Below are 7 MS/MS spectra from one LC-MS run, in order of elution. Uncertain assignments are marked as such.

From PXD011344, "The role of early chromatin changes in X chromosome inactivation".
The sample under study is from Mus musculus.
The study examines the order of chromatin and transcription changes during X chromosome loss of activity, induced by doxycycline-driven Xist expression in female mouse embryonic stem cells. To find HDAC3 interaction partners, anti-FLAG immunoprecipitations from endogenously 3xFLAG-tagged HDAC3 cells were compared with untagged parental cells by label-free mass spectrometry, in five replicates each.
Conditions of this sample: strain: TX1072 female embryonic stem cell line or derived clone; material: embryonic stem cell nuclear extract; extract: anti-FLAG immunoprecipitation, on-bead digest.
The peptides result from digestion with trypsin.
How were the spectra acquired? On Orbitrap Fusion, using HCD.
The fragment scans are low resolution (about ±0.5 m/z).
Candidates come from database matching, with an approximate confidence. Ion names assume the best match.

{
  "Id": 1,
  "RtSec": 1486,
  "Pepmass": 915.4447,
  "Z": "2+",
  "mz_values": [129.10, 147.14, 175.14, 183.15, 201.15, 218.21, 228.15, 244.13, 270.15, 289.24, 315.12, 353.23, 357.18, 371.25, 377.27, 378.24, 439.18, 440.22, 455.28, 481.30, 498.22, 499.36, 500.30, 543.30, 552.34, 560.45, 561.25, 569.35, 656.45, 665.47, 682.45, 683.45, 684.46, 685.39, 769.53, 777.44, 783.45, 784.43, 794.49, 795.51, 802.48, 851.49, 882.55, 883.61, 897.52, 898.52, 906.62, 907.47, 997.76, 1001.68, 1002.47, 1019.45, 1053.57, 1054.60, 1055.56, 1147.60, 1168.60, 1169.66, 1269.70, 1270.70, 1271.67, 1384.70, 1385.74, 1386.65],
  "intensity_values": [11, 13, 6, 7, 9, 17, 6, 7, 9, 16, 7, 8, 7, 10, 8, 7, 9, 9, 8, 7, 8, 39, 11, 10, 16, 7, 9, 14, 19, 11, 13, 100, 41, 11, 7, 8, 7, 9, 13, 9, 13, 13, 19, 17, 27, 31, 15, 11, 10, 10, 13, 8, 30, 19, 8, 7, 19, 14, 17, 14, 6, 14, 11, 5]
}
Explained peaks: 129.10 y1-H2O, 147.14 y1, 183.15 b2-H2O, 201.15 b2, 218.21 y2, 270.15 b3-H2O, 289.24 y3, 357.18 b4-H2O, 481.30 y5-H2O, 499.36 y5, 500.30 y5 isotope, 543.30 b6-H2O, 561.25 b6, 569.35 y6-NH3, 665.47 y7-H2O, 683.45 y7, 684.46 y7 isotope, 777.44 b8, 794.49 y8-NH3, 882.55 y9, 906.62 prec-H2O 2+, 1002.47 b11-NH3, 1019.45 b11, 1053.57 y11, 1054.60 y11 isotope, 1147.60 b12, 1168.60 y12, 1169.66 y12 isotope, 1269.70 y13, 1270.70 y13 isotope, 1384.70 y14, 1385.74 y14 isotope
Peptide matches:
* LSSSADTN(deam)GNAQPSPLAAK (0.85)
* LSSSADTNGN(deam)AQPSPLAAK (0.10)
These differ only in where the modification sits.
Backbone bonds with an ion: 12 of 18

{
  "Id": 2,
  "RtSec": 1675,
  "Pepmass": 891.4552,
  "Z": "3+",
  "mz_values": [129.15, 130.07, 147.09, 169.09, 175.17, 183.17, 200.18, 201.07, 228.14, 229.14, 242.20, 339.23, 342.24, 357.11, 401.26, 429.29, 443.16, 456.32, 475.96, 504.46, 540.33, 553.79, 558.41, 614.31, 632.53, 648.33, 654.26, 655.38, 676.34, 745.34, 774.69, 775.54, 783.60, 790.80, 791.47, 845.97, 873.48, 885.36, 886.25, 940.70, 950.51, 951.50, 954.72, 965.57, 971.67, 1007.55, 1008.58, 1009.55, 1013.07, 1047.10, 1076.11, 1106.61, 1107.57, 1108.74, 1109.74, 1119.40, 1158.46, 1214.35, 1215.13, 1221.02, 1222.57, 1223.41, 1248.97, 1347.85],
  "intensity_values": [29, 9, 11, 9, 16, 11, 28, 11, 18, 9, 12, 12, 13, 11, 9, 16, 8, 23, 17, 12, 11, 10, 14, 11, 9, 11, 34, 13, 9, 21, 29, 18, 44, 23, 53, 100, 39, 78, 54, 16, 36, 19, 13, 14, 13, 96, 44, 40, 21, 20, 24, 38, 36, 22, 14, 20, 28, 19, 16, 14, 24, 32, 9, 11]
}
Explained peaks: 129.15 y1-H2O, 147.09 y1, 200.18 a2, 228.14 b2, 339.23 b3-H2O, 357.11 b3, 456.32 b4, 475.96 y8 2+, 504.46 y9 2+, 540.33 b5-NH3 or y4-NH3, 553.79 y10 2+, 654.26 y5, 655.38 y5 isotope, 783.60 b14 2+, 885.36 prec-H2O 3+, 950.51 y8, 951.50 y8 isotope, 1007.55 y9, 1106.61 y10, 1158.46 y21 2+, 1222.57 y22 2+, 1347.85 y12
Peptide matches:
* QVEVTVHKGDQCQLVGPAQPSHWK via the M+1 peak (0.90)
Backbone bonds with an ion: 9 of 23 | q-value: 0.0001

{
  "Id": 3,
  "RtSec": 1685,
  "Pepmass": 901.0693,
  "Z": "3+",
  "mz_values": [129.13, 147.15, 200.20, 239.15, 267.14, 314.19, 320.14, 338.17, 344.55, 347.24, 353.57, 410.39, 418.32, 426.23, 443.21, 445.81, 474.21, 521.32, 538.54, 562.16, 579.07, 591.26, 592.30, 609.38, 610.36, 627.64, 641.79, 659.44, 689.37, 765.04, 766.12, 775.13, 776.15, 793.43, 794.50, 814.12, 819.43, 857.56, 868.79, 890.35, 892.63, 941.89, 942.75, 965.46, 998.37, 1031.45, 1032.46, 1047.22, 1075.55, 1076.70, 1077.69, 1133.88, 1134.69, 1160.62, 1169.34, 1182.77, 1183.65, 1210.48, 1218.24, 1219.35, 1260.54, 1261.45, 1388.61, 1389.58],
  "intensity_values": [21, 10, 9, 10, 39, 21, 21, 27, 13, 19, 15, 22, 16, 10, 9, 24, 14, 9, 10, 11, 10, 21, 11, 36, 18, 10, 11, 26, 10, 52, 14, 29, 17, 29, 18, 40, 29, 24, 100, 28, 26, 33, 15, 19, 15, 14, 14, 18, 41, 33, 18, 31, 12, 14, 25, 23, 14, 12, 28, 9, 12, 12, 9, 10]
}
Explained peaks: 129.13 y1-H2O, 147.15 y1, 239.15 a2, 267.14 b2, 320.14 b3-H2O, 338.17 b3, 347.24 y3, 410.39 b8 2+, 445.81 b9 2+, 474.21 b10 2+, 521.32 y10-H3PO4 2+, 538.54 b11 2+, 579.07 y11-H3PO4 2+, 591.26 b6-H2O, 609.38 b6, 610.36 b6 isotope, 659.44 y6, 765.04 y15-H3PO4 2+ or y14 2+, 814.12 y15 2+, 819.43 b8, 857.56 y17-H3PO4 2+, 868.79 prec-H3PO4 3+, 890.35 b9, 941.89 y18 2+, 998.37 y19 2+ or y20-H3PO4 2+, 1047.22 y20 2+, 1075.55 b11, 1076.70 b11 isotope, 1133.88 y22 2+ or y23-H3PO4 2+, 1182.77 y23 2+, 1218.24 y24 2+
Peptide matches:
* HEAPSSPLAGQPCGDDQNAS(ph)PSKLSK (0.90)
Backbone bonds with an ion: 10 of 25 | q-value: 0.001

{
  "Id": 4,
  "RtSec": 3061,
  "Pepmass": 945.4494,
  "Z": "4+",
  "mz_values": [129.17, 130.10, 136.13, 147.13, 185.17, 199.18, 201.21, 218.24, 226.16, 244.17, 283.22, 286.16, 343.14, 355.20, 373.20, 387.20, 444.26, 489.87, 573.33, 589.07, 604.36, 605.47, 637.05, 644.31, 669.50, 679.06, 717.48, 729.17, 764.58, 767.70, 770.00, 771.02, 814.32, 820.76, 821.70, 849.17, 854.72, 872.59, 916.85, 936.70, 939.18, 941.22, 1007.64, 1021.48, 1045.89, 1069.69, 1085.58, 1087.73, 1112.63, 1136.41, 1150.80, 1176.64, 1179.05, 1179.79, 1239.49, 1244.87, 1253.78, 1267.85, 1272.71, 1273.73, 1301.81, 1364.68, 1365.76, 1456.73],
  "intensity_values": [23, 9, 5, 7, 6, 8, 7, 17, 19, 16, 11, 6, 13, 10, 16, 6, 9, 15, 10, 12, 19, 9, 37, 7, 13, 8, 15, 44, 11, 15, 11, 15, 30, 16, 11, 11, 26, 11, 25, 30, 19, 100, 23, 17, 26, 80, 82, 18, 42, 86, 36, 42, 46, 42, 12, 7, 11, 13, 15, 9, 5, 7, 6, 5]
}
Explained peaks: 129.17 y1-H2O, 147.13 y1, 201.21 y2-NH3, 218.24 y2, 226.16 b2-H2O, 244.17 b2, 355.20 b3-H2O, 373.20 b3, 444.26 b4, 573.33 b5, 604.36 y6, 605.47 y6 isotope, 637.05 y13 2+, 644.31 b6, 717.48 y7, 729.17 y15 2+, 764.58 y16 2+, 771.02 y23 3+, 849.17 y25 3+, 872.59 b8, 1021.48 b29 3+, 1045.89 y30 3+, 1069.69 b19 2+, 1112.63 y32 3+, 1179.05 y34 3+, 1244.87 b23-H2O 2+, 1253.78 b23 2+, 1272.71 y13, 1273.73 y13 isotope, 1456.73 y15
Peptide matches:
* DKEAEADLSFQSFHSTQTDLAPSPGKASDIPSSDAK via the M+1 peak (0.95)
Backbone bonds with an ion: 16 of 35 | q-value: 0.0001

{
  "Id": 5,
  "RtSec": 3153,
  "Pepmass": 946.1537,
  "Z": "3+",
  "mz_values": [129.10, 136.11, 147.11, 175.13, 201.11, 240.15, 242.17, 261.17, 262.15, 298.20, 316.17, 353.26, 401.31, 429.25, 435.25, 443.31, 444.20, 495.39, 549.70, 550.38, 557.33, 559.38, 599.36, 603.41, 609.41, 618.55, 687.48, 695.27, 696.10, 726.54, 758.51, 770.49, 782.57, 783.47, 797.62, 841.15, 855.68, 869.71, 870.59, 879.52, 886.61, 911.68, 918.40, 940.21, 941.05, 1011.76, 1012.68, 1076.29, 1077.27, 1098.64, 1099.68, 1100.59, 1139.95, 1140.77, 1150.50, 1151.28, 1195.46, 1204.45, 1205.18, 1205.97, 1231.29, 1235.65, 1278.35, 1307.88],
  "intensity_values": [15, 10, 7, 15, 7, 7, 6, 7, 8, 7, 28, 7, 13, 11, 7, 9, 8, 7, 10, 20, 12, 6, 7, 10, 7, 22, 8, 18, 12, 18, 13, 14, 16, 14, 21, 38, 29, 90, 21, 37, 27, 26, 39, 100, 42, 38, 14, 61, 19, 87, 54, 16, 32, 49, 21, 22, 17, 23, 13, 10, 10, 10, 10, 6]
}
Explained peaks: 175.13 y1, 201.11 b2, 262.15 y2, 298.20 b3-H2O, 316.17 b3, 401.31 a4, 429.25 b4, 443.31 b8 2+, 557.33 b5, 559.38 y5, 618.55 y11 2+, 687.48 y6, 726.54 y13 2+, 758.51 y7, 841.15 y22 3+, 869.71 b15 2+, 879.52 y23 3+, 886.61 y8, 911.68 y16 2+, 918.40 b16 2+, 940.21 prec-H2O 3+, 1011.76 y18 2+, 1076.29 y19 2+, 1098.64 y10, 1099.68 y10 isotope, 1139.95 y20 2+, 1204.45 y21 2+, 1231.29 b22 2+, 1235.65 y11
Peptide matches:
* LSDLQKEAEKLESEHPDQAQAILSR via the M+1 peak (0.90)
Backbone bonds with an ion: 19 of 24

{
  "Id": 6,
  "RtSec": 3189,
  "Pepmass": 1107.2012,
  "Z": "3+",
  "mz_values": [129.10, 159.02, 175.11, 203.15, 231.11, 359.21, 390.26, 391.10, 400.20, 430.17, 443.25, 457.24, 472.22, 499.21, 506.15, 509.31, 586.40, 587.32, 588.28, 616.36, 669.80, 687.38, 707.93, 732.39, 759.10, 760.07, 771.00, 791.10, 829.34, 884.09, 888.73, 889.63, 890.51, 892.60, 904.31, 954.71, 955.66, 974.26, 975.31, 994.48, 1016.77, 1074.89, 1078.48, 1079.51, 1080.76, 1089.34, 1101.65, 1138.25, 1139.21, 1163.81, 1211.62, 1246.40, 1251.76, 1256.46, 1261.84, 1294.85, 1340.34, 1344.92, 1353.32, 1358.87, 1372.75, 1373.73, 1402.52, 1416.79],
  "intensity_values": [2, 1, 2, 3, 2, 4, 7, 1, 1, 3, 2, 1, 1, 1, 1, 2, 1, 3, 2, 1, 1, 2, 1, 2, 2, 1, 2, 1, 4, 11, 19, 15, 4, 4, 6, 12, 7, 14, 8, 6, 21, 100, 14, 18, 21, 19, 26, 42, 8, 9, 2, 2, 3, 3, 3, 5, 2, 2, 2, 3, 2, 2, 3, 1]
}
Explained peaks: 175.11 y1, 203.15 a2, 359.21 b3, 390.26 y3, 391.10 y3 isotope, 430.17 b4, 587.32 b6-NH3, 588.28 b6-NH3 isotope, 732.39 b7, 884.09 y15 2+, 892.60 y16-H3PO4 2+, 994.48 y9, 1016.77 b19-H3PO4 2+ or b29-H3PO4 3+, 1074.89 prec-H3PO4 3+, 1080.76 y19-H2O 2+, 1089.34 y20-H3PO4 2+ or y19 2+, 1101.65 prec-H2O 3+, 1138.25 y20 2+, 1163.81 b21 2+, 1294.85 y23 2+, 1358.87 y24 2+, 1402.52 y25 2+
Peptide matches:
* MVQASSQSLLPPAQDRPRS(ph)PVPSAFSDQSR (0.95)
Backbone bonds with an ion: 10 of 29

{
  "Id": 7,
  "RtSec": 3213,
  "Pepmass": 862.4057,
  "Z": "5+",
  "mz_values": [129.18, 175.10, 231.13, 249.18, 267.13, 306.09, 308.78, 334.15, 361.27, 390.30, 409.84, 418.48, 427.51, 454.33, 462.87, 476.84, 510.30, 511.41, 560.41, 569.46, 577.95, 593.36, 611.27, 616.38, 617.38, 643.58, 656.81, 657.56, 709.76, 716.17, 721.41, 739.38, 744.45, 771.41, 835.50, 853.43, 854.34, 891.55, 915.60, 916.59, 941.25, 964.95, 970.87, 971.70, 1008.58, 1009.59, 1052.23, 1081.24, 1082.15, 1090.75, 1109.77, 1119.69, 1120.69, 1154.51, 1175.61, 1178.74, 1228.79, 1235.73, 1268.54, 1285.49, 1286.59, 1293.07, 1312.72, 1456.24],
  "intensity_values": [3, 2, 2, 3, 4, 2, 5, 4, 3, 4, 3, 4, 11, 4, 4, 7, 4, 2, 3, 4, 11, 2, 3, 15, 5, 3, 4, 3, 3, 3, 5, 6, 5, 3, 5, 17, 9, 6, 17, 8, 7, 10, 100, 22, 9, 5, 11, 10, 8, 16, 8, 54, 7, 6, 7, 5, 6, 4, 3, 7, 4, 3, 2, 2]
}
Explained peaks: 175.10 y1, 249.18 b2-H2O, 267.13 b2, 308.78 y6 2+, 390.30 y4, 427.51 b8 2+, 476.84 b9 2+, 510.30 b5, 577.95 b11 2+, 593.36 b6-H2O, 611.27 b6, 616.38 y6, 617.38 y6 isotope, 739.38 b7, 744.45 y7, 771.41 y15 2+, 835.50 b8-H2O, 853.43 b8, 854.34 b8 isotope, 891.55 y8, 964.95 y27-NH3 3+ or y27-H2O 3+, 970.87 y27 3+, 1008.58 y28 3+, 1052.23 y29 3+, 1109.77 y21 2+, 1119.69 y31 3+, 1154.51 b11, 1175.61 y12, 1228.79 y23 2+, 1268.54 b12-NH3, 1285.49 b12, 1286.59 b12 isotope, 1312.72 y13
Peptide matches:
* EHGGETQNVSDMIPLDKTHSYSPLETQHGAGVFQPESAGR via the M+1 peak (0.60)
* EHGGETQNVSDMIPLDKTHSYSPLETQ(deam)HGAGVFQPESAGR (0.15)
* something unlisted (0.25)
The extra dalton could be deamidation or an isotope peak.